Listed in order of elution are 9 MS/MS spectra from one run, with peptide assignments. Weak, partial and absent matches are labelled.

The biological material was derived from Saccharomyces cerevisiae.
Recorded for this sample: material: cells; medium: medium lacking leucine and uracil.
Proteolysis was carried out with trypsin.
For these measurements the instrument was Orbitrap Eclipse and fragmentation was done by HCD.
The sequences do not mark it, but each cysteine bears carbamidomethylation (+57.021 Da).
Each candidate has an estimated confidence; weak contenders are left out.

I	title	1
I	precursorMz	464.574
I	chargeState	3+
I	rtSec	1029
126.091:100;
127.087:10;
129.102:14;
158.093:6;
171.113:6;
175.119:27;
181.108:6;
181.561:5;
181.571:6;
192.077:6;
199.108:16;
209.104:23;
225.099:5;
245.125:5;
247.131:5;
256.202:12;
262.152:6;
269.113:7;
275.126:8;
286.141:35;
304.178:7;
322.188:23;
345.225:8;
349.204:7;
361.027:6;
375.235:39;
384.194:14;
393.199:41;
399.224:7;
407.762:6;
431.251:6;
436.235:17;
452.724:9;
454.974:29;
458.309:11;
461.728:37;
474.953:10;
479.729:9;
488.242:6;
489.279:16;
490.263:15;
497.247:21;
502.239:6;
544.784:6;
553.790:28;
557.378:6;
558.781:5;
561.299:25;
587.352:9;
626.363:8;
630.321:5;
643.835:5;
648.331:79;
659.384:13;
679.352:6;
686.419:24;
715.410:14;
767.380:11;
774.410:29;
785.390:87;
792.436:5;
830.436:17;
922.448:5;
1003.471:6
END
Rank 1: DK(ac)LAHHSADLSR
ID confidence: 0.98
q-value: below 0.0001
Order taken from the database: D1-K2
Fragment matches:
m/z 126.09: immonium K(ac)-17
m/z 158.09: y1-17
m/z 175.12: y1
m/z 181.11: int. AH-28
m/z 209.10: int. AH
m/z 225.10: int. HS
m/z 245.13: y2-17
m/z 247.13: int. HH-28
m/z 262.15: y2
m/z 269.11: b2-17
m/z 275.13: int. HH
m/z 286.14: b2
m/z 322.19: int. LAH
m/z 375.24: y3
m/z 384.19: y7-18(2+)
m/z 393.20: y7(2+)
m/z 399.22: b3
m/z 452.72: y8-18(2+)
m/z 461.73: y8(2+)
m/z 488.24: y9-18(2+)
m/z 490.26: y4
m/z 497.25: y9(2+)
m/z 544.78: y10-18(2+)
m/z 553.79: y10(2+)
m/z 561.30: y5
m/z 630.32: y6-18
m/z 648.33: y6
m/z 767.38: y7-18
m/z 785.39: y7
m/z 922.45: y8

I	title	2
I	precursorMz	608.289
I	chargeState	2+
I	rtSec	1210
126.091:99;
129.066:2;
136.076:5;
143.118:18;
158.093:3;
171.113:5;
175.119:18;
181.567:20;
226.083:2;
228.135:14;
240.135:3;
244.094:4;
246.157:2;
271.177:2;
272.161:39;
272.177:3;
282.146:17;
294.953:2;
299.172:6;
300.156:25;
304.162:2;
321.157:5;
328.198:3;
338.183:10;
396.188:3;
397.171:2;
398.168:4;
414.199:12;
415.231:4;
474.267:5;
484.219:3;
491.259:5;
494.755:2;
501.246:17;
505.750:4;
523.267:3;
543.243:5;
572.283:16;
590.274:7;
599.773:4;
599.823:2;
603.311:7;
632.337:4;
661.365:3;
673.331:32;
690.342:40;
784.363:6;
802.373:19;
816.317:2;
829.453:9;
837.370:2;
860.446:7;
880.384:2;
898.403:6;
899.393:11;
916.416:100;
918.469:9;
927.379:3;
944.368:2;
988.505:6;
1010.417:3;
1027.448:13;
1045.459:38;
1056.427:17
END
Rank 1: K(ac)ENETAYYR
ID confidence: 0.98
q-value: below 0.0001
Order taken from the database: none
Fragment matches:
m/z 126.09: immonium K(ac)-17
m/z 136.08: immonium Y
m/z 143.12: a1
m/z 158.09: y1-17
m/z 175.12: y1
m/z 226.08: int. EN-18
m/z 244.09: int. EN
m/z 272.16: a2
m/z 282.15: b2-18
m/z 300.16: b2
m/z 321.16: y2-17
m/z 338.18: y2
m/z 396.19: b3-18
m/z 397.17: b3-17
m/z 398.17: int. AYY
m/z 414.20: b3
m/z 484.22: y3-17
m/z 501.25: y3
m/z 543.24: b4
m/z 572.28: y4
m/z 599.77: precursor-17(2+)
m/z 673.33: y5
m/z 784.36: y6-18
m/z 802.37: y6
m/z 898.40: y7-18
m/z 899.39: y7-17
m/z 916.42: y7
m/z 1027.45: y8-18
m/z 1045.46: y8

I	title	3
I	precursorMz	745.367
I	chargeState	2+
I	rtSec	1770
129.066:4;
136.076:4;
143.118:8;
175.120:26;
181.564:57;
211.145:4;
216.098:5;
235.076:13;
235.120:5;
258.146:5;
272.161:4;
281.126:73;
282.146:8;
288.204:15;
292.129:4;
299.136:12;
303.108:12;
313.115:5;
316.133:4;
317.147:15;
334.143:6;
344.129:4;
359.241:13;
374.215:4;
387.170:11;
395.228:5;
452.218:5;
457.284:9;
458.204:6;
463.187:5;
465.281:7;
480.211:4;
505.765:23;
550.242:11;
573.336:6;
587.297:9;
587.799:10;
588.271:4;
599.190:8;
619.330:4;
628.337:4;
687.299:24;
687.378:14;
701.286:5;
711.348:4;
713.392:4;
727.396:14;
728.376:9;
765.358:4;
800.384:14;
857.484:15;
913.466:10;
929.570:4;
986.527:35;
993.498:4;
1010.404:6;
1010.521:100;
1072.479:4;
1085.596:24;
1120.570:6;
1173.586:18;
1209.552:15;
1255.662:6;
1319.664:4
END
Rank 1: TSQYPLLHNTCR
ID confidence: 0.99
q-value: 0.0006
Order taken from the database: T1-Q3, N9-C11
Fragment matches:
m/z 136.08: immonium Y
m/z 175.12: y1
m/z 299.14: b3-18
m/z 317.15: b3
m/z 452.22: a4
m/z 463.19: b4-17
m/z 480.21: b4
m/z 505.77: y8(2+)
m/z 550.24: y4
m/z 587.30: y9(2+)
m/z 587.80: y9(2+) 13C
m/z 687.30: y5
m/z 800.38: y6
m/z 913.47: y7
m/z 993.50: y8-17
m/z 1010.52: y8
m/z 1173.59: y9

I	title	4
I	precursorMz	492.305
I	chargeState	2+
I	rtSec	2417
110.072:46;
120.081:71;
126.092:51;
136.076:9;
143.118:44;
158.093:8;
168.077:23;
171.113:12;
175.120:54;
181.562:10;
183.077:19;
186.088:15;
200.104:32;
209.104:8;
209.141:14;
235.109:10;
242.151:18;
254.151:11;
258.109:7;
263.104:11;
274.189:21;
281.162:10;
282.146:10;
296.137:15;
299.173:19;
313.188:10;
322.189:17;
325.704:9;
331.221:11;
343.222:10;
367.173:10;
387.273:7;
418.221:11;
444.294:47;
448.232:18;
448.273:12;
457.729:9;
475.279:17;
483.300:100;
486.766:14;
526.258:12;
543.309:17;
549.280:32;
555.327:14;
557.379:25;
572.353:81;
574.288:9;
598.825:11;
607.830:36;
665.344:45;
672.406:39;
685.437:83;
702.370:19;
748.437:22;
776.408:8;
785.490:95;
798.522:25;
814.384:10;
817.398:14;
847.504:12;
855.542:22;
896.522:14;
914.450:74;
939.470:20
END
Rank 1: QGILQK(ac)VR
ID confidence: 0.99
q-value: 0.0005
Order taken from the database: none
Fragment matches:
m/z 126.09: immonium K(ac)-17
m/z 143.12: immonium K(ac)
m/z 158.09: a2
m/z 168.08: b2-18
m/z 175.12: y1
m/z 186.09: b2
m/z 274.19: y2
m/z 281.16: b3-18
m/z 282.15: b3-17
m/z 299.17: b3
m/z 343.22: y5(2+)
m/z 444.29: y3
m/z 483.30: precursor-18(2+)
m/z 555.33: y4-17
m/z 572.35: y4
m/z 685.44: y5
m/z 798.52: y6
m/z 855.54: y7

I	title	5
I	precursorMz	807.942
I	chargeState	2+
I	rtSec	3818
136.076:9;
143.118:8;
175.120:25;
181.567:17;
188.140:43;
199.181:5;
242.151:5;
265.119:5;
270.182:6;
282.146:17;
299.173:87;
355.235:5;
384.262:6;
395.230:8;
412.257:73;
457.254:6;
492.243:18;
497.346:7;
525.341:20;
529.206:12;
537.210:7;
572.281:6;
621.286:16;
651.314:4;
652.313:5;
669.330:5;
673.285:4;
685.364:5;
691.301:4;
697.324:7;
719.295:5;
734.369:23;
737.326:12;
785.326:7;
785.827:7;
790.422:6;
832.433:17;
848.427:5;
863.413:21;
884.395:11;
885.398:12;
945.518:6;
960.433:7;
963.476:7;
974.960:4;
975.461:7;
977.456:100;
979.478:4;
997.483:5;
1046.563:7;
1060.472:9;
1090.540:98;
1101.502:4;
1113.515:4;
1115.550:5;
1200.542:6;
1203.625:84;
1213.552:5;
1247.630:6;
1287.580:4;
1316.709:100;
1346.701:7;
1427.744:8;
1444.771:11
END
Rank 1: K(ac)QLLINELESTER
ID confidence: 0.99
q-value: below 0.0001
Order taken from the database: S10-E12
Fragment matches:
m/z 143.12: a1
m/z 175.12: y1
m/z 242.15: int. QL
m/z 282.15: b2-17
m/z 299.17: b2
m/z 355.24: int. QLL
m/z 384.26: a3
m/z 395.23: b3-17
m/z 412.26: b3
m/z 492.24: y4
m/z 497.35: a4
m/z 525.34: b4
m/z 621.29: y5
m/z 734.37: y6
m/z 863.41: y7
m/z 960.43: y8-17
m/z 977.46: y8
m/z 1090.54: y9
m/z 1203.63: y10
m/z 1316.71: y11
m/z 1427.74: y12-17
m/z 1444.77: y12

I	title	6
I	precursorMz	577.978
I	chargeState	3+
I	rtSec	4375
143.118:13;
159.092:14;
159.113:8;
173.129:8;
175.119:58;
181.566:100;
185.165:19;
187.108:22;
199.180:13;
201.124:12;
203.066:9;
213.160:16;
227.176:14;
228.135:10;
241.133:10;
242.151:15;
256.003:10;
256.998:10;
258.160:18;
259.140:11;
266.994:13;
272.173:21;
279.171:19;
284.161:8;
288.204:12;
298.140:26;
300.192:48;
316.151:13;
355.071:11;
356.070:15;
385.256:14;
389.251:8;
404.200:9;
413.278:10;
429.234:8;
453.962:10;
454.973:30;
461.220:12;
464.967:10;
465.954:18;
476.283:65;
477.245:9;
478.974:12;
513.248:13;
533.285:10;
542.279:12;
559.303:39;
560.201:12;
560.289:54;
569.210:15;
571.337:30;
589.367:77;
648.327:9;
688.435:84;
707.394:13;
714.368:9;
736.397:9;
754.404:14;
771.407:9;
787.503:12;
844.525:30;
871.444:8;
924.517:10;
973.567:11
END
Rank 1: DSLLSENEGVVISTLR
ID confidence: 0.99
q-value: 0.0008
Order taken from the database: D1-S2, S5-N7
Fragment matches:
m/z 175.12: y1
m/z 203.07: b2
m/z 288.20: y2
m/z 298.14: b3-18
m/z 300.19: int. VIS
m/z 316.15: b3
m/z 389.25: y3
m/z 429.23: b4
m/z 476.28: y4
m/z 589.37: y5
m/z 688.44: y6
m/z 787.50: y7
m/z 844.53: y8
m/z 973.57: y9

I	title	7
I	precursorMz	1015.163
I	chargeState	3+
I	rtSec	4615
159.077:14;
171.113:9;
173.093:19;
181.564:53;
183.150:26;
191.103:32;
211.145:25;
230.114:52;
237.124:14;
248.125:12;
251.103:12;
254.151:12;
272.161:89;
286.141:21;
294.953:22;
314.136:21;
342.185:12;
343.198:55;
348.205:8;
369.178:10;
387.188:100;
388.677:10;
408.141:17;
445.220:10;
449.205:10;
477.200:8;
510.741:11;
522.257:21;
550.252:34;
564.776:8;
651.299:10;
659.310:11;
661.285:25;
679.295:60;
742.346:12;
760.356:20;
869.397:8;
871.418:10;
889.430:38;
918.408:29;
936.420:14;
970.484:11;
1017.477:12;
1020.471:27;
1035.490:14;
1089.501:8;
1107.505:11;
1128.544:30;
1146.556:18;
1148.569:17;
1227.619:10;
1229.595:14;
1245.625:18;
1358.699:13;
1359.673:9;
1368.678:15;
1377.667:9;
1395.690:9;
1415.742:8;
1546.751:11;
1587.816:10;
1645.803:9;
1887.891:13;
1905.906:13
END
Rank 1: TK(ac)DYEPLMSTETPLPLHNDNSGTVLGTA
ID confidence: 0.55
Other contenders: (ac)-TKDYEPLMSTETPLPLHNDNSGTVLGTA (0.35)
Fragment matches for the leading candidate:
m/z 159.08: int. GT
m/z 171.11: int. LG
m/z 173.09: y2-18
m/z 183.15: int. PL-28
m/z 191.10: y2
m/z 211.15: int. PL
m/z 230.11: y3-18
m/z 248.13: y3
m/z 254.15: b2-18
m/z 272.16: b2
m/z 286.14: int. K(ac)D
m/z 342.19: int. PLM
m/z 343.20: y4-18
m/z 348.21: int. PLH
m/z 369.18: b3-18
m/z 387.19: b3
m/z 388.68: b6(2+)
m/z 408.14: int. DYE
m/z 445.22: b7(2+)
m/z 449.21: int. K(ac)DY
m/z 510.74: b8(2+)
m/z 522.26: a4
m/z 550.25: b4
m/z 651.30: a5
m/z 659.31: int. PLMSTE
m/z 661.29: b5-18
m/z 679.30: b5
m/z 871.42: b7-18
m/z 889.43: b7
m/z 1020.47: b8
m/z 1089.50: b9-18
m/z 1107.51: b9
m/z 1377.67: y14-18
m/z 1395.69: y14
m/z 1587.82: y16-18

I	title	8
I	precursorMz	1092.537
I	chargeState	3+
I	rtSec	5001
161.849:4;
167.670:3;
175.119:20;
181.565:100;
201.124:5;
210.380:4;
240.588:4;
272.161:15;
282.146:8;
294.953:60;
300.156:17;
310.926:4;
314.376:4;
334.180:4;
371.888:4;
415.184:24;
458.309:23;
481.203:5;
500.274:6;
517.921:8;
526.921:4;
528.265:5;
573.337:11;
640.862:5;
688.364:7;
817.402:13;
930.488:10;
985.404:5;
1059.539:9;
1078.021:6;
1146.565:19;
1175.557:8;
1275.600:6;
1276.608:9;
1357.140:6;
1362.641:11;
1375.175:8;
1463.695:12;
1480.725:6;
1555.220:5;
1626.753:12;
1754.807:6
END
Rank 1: K(ac)EDISSLILDHDLGAYTSESEIEDDAIVR
ID confidence: 0.95
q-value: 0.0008
Order taken from the database: K1-E2, S5-L13, G14-A15, A26-V28
Fragment matches:
m/z 175.12: y1
m/z 201.12: int. IS
m/z 272.16: a2
m/z 282.15: b2-18
m/z 300.16: b2
m/z 415.18: b3
m/z 458.31: y4
m/z 481.20: int. LDHD
m/z 500.27: a4
m/z 528.27: b4
m/z 573.34: y5
m/z 688.36: y6
m/z 817.40: y7
m/z 930.49: y8
m/z 1059.54: y9
m/z 1146.57: y10
m/z 1275.60: y11
m/z 1276.61: y11 13C
m/z 1362.64: y12
m/z 1463.70: y13
m/z 1626.75: y14
m/z 1754.81: y16

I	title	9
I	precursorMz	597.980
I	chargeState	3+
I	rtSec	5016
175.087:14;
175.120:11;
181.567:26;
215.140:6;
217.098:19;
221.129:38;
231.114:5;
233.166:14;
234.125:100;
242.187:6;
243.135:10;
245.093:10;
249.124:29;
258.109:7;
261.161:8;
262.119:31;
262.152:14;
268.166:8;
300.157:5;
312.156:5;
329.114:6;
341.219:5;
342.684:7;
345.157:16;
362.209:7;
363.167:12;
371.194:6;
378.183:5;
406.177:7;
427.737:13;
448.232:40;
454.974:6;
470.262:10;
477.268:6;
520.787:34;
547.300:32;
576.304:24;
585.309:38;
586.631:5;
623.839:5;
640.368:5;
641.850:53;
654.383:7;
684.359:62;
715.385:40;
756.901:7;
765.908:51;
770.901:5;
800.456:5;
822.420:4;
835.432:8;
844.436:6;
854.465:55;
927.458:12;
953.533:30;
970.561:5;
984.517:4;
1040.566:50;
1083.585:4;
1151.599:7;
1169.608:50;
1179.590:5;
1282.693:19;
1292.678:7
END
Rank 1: NFTFLESVK(ac)HVWSR
ID confidence: 0.99
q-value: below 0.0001
Order taken from the database: N1-F2
Fragment matches:
m/z 175.12: y1
m/z 215.14: int. LE-28
m/z 221.13: int. FT-28
m/z 231.11: int. FT-18
m/z 233.17: int. FL-28
m/z 234.13: a2
m/z 243.14: int. LE
m/z 245.09: b2-17
m/z 249.12: int. FT
m/z 261.16: int. FL
m/z 262.12: b2
m/z 262.15: y2
m/z 342.68: y5(2+)
m/z 345.16: b3-18
m/z 362.21: int. TFL
m/z 363.17: b3
m/z 427.74: y6(2+)
m/z 448.23: y3
m/z 477.27: y7(2+)
m/z 520.79: y8(2+)
m/z 547.30: y4
m/z 576.30: y9-18(2+)
m/z 585.31: y9(2+)
m/z 641.85: y10(2+)
m/z 684.36: y5
m/z 715.39: y11(2+)
m/z 756.90: y12-18(2+)
m/z 765.91: y12(2+)
m/z 854.47: y6
m/z 953.53: y7
m/z 1040.57: y8
m/z 1151.60: y9-18
m/z 1169.61: y9
m/z 1282.69: y10